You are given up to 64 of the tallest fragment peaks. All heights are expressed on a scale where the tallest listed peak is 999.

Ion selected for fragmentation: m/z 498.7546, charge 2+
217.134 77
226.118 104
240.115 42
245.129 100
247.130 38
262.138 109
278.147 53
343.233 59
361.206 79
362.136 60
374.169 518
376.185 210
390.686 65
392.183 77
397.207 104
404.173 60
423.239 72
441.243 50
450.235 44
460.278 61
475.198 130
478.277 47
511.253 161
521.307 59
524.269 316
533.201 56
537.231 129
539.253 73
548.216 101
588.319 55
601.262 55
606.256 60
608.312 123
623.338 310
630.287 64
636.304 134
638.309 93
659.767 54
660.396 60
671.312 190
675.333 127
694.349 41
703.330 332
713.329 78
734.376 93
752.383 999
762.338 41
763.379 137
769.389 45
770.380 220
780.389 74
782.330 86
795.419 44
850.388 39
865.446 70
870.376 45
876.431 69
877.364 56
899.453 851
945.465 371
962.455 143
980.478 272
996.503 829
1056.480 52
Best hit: PFEVYVDK
Est. probability: 99%
Chemical formula: C48H69N9O14
Backbone bonds with an ion: 7 of 7
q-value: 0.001
Protein: Filamin-A (FLNA, P21333)
Position in protein: 369-376
Cleavage: one end was not made by the enzyme
Peaks accounted for:
217.134 77 a2
226.118 104 unassigned
240.115 42 unassigned
245.129 100 b2
247.130 38 unassigned
262.138 109 y2
278.147 53 unassigned
343.233 59 unassigned
361.206 79 y3
362.136 60 unassigned
374.169 518 b3
376.185 210 int(FEV)
390.686 65 unassigned
392.183 77 int(EVY)
397.207 104 unassigned
404.173 60 unassigned
423.239 72 unassigned
441.243 50 unassigned
450.235 44 y7++
460.278 61 unassigned
475.198 130 unassigned
478.277 47 unassigned
511.253 161 unassigned
521.307 59 unassigned
524.269 316 y4
533.201 56 unassigned
537.231 129 unassigned
539.253 73 unassigned
548.216 101 unassigned
588.319 55 unassigned
601.262 55 unassigned
606.256 60 unassigned
608.312 123 unassigned
623.338 310 y5
630.287 64 unassigned
636.304 134 b5
638.309 93 unassigned
659.767 54 unassigned
660.396 60 unassigned
671.312 190 unassigned
675.333 127 unassigned
694.349 41 unassigned
703.330 332 unassigned
713.329 78 unassigned
734.376 93 y6-H2O
752.383 999 y6
762.338 41 unassigned
763.379 137 unassigned
769.389 45 unassigned
770.380 220 unassigned
780.389 74 unassigned
782.330 86 unassigned
795.419 44 unassigned
850.388 39 b7
865.446 70 unassigned
870.376 45 unassigned
876.431 69 unassigned
877.364 56 unassigned
899.453 851 y7
945.465 371 unassigned
962.455 143 unassigned
980.478 272 unassigned
996.503 829 p
1056.480 52 unassigned

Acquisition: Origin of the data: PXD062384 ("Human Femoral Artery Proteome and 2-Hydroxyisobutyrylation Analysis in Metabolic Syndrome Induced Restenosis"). Material from Homo sapiens was analysed. Protein cleavage by trypsin. Instrument = timsTOF Pro. These are deconvoluted peaks, so an ion of higher charge, the precursor included, can appear at its 1+ m/z.